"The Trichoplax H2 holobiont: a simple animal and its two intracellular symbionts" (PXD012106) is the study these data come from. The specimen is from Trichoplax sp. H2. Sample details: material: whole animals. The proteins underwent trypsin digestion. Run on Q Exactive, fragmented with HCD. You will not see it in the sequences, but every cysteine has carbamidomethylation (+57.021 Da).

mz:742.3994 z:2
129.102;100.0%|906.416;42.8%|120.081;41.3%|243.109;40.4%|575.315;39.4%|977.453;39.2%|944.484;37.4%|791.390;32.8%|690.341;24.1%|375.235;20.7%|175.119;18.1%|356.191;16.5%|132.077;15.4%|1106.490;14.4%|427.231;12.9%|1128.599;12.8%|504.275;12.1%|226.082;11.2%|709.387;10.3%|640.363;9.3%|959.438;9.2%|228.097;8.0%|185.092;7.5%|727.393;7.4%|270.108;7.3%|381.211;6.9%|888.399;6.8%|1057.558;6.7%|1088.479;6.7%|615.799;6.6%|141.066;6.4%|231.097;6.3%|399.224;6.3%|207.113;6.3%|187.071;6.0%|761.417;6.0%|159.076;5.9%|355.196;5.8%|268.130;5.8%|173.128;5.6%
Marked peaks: 129.10: y1-H2O, 226.08: b2-NH3, 243.11: b2, 356.19: b3, 427.23: b4, 944.48: y9, 1057.56: y10, 1128.60: y11
Proposed peptide: NQIALPAQGIAEMK (fairly confident)
Monoisotopic mass: 1482.7864 Da; Precursor mass error: -1.5 ppm; Intensity explained: 35%; Bonds covered: 4 of 13; Protein match: Transcriptional activator protein Pur-alpha (TRIADDRAFT_51711, B3RKP5); Location: 174-187; Residues the ladder does not order: N1-Q2, P6-K14